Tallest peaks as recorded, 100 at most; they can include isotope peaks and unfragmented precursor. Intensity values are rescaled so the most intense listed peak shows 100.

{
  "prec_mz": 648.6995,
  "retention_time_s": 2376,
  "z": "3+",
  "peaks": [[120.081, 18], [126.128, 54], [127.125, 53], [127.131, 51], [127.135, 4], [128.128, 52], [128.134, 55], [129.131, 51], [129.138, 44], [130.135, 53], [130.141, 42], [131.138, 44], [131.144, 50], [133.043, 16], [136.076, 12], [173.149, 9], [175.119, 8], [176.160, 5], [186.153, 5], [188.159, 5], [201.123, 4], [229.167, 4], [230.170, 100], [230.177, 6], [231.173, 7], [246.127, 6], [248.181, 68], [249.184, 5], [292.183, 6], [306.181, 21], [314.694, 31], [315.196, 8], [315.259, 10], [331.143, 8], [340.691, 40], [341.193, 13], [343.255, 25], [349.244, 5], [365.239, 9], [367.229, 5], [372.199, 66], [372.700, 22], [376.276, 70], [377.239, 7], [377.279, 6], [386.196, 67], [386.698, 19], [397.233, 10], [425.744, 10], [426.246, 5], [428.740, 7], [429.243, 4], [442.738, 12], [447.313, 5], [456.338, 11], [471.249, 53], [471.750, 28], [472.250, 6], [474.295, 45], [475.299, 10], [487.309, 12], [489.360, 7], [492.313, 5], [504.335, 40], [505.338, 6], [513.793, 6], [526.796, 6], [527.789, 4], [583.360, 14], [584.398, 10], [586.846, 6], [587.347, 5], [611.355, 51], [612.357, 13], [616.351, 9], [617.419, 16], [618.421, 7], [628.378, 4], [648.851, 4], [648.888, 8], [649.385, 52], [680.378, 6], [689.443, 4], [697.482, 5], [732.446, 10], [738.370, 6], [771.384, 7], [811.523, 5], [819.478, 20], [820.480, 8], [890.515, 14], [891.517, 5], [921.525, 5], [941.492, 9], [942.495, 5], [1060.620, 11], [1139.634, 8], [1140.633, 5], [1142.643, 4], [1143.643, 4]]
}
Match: [TMT6plex]-IMHC[Carbamidomethyl]LGLASDIQK[TMT6plex] - 0.99
Modified residues: a TMT 6/10/11-plex tag on the N-terminus, carbamidomethylation on C4 and a TMT 6/10/11-plex tag on K13
Formula: C79[13C]8H148N20[15N]2O23S2
Mass error: +1.5 ppm
Protein: Biliverdin reductase A (Blvra, P46844)
Species: Rattus norvegicus
Measured neutral mass: 1943.077 Da
Labelled peaks:
126.13: reporter
127.13: reporter
127.13: reporter
127.14: reporter
128.13: reporter
128.13: reporter
129.13: reporter
129.14: reporter
130.14: reporter
130.14: reporter
131.14: reporter
131.14: reporter
133.04: imm. C(cam)
230.17: tag ion
231.17: tag ion isotope
306.18: b3^2
315.26: a1
331.14: internal-C[Carbamidomethyl]LG
343.26: b1
376.28: y1
377.28: y1 isotope
386.20: b4^2
386.70: b4^2 isotope
442.74: b5^2
471.25: b6^2
471.75: b6^2 isotope
472.25: b6^2 2nd isotope
474.30: b2
475.30: b2 isotope
487.31: y2-NH3
504.34: y2
505.34: y2 isotope
527.79: b7^2
583.36: a3
611.36: b3
612.36: b3 isotope
617.42: y3
618.42: y3 isotope
732.45: y4
771.38: b4
819.48: y5
820.48: y5 isotope
890.52: y6
891.52: y6 isotope
941.49: b6
942.50: b6 isotope
1060.62: y8

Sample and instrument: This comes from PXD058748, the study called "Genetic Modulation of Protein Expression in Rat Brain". Source species: Rattus norvegicus. Sample details: material: whole brain. Protease: trypsin. These are HCD spectra acquired on Orbitrap Fusion.